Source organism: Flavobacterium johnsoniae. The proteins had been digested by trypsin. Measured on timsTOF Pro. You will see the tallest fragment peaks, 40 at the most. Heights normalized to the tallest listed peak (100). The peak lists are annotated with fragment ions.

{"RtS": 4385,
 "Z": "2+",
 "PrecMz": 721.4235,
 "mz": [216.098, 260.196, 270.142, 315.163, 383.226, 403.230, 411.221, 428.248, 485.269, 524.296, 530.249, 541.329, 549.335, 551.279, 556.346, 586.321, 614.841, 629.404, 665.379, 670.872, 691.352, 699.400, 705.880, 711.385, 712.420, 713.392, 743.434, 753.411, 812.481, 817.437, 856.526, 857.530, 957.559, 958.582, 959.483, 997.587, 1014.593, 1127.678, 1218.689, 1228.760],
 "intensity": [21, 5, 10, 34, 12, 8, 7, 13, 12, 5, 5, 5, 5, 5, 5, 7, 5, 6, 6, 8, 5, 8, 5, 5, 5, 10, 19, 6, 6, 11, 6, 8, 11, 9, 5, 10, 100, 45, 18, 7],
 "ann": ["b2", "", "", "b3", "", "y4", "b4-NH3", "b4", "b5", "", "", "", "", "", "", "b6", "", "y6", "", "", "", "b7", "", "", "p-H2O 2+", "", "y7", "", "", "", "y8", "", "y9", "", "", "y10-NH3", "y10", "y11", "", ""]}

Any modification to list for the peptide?
None.

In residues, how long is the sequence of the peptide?
Residue count: 14.

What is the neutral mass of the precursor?
In daltons, 1440.832, from (m/z − 1.00728) × 2.

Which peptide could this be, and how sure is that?
TNVIGTINLLNAAK, probability 0.99

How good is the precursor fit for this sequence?
The expected m/z is 721.4223, making the error +1.7 ppm.

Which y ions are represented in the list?
y4, y6, y7, y8, y9, y10 and y11.

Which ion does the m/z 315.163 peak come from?
The peak at m/z 315.163 is assigned to b3, which represents the first 3 residues (TNV), charge 1+.